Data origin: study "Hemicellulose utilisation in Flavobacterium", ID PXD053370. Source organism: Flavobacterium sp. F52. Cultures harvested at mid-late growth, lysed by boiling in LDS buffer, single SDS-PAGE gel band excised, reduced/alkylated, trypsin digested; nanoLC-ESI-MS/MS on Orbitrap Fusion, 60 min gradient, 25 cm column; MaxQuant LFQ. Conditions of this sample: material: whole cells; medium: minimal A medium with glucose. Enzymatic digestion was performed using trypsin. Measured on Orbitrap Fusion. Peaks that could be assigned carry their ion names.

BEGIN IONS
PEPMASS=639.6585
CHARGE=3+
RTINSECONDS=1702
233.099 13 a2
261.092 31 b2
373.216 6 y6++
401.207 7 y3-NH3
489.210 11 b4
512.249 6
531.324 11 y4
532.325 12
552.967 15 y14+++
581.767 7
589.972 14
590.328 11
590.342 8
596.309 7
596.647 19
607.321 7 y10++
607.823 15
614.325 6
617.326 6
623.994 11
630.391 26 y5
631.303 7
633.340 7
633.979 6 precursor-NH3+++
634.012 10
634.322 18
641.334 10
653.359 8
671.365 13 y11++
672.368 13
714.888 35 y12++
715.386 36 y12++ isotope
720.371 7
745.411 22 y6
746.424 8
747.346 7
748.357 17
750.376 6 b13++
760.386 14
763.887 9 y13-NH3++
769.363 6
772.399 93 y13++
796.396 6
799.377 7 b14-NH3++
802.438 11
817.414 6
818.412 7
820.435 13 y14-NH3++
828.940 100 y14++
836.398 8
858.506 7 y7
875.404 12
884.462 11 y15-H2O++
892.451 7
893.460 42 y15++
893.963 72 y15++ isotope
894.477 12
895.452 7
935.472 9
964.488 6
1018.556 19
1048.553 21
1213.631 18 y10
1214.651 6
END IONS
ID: MEIN[Deamidated]SKPEELDVLDRK
How sure: very strong, 98%
Modified residues: deamidation on N4
Molecular formula: C81H137N21O30S
Calculated monoisotopic mass: 1915.9561 Da
Intensity explained: 61%
Cleavages seen: 11 of 15
Observed mass: 1915.954 Da
Residues the ladder does not order: P7-E9, D14-K16